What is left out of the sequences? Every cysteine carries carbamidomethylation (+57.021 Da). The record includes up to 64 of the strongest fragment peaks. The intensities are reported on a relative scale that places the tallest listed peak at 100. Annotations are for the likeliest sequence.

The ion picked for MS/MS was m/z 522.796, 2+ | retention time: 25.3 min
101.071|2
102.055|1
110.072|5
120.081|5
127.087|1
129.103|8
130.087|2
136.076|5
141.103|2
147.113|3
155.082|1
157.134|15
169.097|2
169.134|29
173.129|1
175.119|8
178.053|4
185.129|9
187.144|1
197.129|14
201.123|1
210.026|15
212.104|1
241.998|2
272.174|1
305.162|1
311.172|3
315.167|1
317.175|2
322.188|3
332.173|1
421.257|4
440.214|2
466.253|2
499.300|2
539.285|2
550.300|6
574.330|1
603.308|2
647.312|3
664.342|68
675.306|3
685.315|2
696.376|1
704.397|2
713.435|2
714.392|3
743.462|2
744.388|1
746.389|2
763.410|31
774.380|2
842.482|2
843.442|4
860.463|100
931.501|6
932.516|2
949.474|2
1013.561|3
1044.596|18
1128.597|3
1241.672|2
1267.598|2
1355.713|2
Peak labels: 175.119 -> y1 +R; 322.188 -> y2 +F; 421.257 -> y3 +V; 550.300 -> y4 +E; 664.342 -> y5 +N; 763.410 -> y6 +V; 860.463 -> y7 +P; 931.501 -> y8 +A; 466.253 -> y8(2+); 185.129 -> b2 +IA; 305.162 -> y2-NH3; 647.312 -> y5-NH3; 746.389 -> y6-NH3; 843.442 -> y7-NH3; 157.134 -> a2; 141.103 -> int(AP-CO); 169.097 -> int(AP); 169.134 -> int(PV-CO); 197.129 -> int(PV); 311.172 -> int(PVN); 440.214 -> int(PVNE); 539.285 -> int(PVNEV); 102.055 -> imm E; 120.081 -> imm F
Top hit: IAPVNEVFR
Reliability: 0.99
Modified residues: none
Elemental formula: C48H77N13O13
Theoretical neutral mass: 1043.5764 Da
Cleavages seen: 8 of 8
Source protein: Phosphoenolpyruvate phosphomutase (ACA1_144890, L8GDU1)
Location: 100-108
Residues whose order the peaks leave open: none

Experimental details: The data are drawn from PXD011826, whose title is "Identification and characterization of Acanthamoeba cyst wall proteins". Taxon: Acanthamoeba castellanii str. Neff. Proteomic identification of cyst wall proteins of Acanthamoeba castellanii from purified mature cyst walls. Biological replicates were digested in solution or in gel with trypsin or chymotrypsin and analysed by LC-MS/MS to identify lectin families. Experimental condition: strain: Neff; material: purified mature cyst walls. The digest was prepared with trypsin.